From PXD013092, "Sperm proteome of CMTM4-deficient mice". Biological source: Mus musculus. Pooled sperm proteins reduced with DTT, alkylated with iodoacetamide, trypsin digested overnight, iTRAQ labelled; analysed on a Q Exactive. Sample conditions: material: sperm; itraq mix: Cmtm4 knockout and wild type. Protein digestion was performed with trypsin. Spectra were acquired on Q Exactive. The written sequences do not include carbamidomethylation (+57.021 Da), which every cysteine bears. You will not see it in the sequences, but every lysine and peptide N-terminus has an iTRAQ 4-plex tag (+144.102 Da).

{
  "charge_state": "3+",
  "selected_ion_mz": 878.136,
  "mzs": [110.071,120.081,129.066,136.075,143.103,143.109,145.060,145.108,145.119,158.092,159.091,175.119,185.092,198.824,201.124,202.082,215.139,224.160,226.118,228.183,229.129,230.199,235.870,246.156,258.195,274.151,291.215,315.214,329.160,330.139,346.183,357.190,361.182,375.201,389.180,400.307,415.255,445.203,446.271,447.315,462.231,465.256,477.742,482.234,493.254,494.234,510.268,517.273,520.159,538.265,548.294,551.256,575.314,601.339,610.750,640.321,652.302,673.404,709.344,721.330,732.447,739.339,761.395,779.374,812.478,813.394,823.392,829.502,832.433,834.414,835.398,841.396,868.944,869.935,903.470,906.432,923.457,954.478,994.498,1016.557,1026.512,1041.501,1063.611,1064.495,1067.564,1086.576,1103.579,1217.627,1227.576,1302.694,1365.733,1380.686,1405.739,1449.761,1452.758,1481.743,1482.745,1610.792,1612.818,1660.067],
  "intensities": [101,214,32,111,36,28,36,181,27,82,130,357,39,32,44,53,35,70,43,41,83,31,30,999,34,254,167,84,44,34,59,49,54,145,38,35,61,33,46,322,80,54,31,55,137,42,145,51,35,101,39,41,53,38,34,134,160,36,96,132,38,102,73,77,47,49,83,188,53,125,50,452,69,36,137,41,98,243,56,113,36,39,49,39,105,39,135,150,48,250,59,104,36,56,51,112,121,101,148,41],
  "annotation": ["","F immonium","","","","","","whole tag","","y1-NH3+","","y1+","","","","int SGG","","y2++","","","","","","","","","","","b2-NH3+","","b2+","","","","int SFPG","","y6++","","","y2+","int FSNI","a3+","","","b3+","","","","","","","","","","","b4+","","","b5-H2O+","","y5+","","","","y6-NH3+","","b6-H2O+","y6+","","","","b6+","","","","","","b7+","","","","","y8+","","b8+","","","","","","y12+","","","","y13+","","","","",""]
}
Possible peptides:
- NSFFSNIILSGGSTSFPGLDKR: very strong
Formula: C113[13C]6H186N30[15N]2O35; Calculated monoisotopic mass: 2631.3900 Da; Intensity explained: 34%; Residues the ladder does not order: N1-S2, S5-N6, G11-T14, S15-F16, G18-D20